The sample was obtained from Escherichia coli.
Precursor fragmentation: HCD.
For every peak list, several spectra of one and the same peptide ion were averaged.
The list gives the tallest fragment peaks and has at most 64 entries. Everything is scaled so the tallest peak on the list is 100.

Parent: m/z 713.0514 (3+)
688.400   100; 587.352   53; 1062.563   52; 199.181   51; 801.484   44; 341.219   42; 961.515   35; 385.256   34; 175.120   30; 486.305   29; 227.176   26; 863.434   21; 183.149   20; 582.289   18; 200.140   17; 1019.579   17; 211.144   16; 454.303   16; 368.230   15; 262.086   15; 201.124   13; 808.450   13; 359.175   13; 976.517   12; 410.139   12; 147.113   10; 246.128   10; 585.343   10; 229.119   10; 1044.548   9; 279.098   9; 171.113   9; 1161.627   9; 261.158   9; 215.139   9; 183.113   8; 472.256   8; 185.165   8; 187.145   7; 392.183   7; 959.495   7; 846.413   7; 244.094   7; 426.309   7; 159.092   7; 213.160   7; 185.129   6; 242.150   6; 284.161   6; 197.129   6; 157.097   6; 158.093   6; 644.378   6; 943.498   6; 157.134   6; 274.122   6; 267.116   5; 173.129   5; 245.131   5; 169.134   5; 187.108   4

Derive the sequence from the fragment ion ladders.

Neutral precursor mass: 2136.132 Da, from m/z 713.0514 at charge 3+.

Starting from water plus a proton (19.018), the y series reads from the C-terminus:
y1 175.120: +156.102 = R
y3 385.256: +210.136 = a gap that may be L/I + P (this step gives no order)
y4 486.305: +101.049 = T
y5 587.352: +101.047 = T
y6 688.400: +101.048 = T
y7 801.484: +113.084 = L/I
y? 961.515: +160.031 = a gap that may be C + G (this step gives no order)
y? 1062.563: +101.048 = T
y? 1161.627: +99.064 = V
From the end of the y ladder to the whole peptide (MH+): 975.51 = a gap of unknown composition

b series, N-terminal end first, starting from the mass of a proton (1.007):
b2 227.176: +226.169 = perhaps L/I + L/I
b3 341.219: +114.043 = N
b4 454.303: +113.084 = L/I
b5 585.343: +131.040 = M
b7 863.434: +278.091 = a gap that may be D + Y, or F + M, or M + M(+15.99) (this step gives no order)
b8 976.517: +113.083 = L/I

The steps fix [226.169 Da]NLM[278.091 Da]LVT[160.031 Da]LTTT[210.136 Da]R, where a mass stands for residues that they leave open. L is written for L/I.

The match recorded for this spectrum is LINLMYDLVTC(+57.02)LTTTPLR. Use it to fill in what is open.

226.169: LI, 226.168 by calculation
278.091: YD, 278.090 by calculation
160.031: C(+57.02), 160.031 by calculation
210.136: PL, 210.137 by calculation
Peptide mass: 2136.132 Da (calculated).

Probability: 0.99
Peaks accounted for:
688.400,y6
587.352,y5
1062.563,y9
199.181,a2
801.484,y7
341.219,b3
961.515,y8
385.256,y3
175.120,y1
486.305,y4
227.176,b2
863.434,b7
183.149,internal-PL-CO
211.144,internal-PL
454.303,b4
368.230,y3-NH3
262.086,internal-TC(+57.02)
201.124,internal-VT
359.175,internal-NLM
976.517,b8
410.139,internal-MYD
246.128,internal-C(+57.02)L-CO
585.343,b5
229.119,internal-DL
1044.548,y9-H2O
279.098,internal-YD
1161.627,y10
215.139,internal-LT
183.113,internal-VT-H2O
472.256,y8-H2O 2+
185.165,internal-LV-CO
187.145,internal-LT-CO
392.183,internal-YDL
959.495,b8-NH3
846.413,b7-NH3
426.309,a4
213.160,internal-LV
197.129,internal-LT-H2O
158.093,y1-NH3
943.498,y8-H2O
274.122,internal-C(+57.02)L
173.129,internal-VT-CO
245.131,internal-LM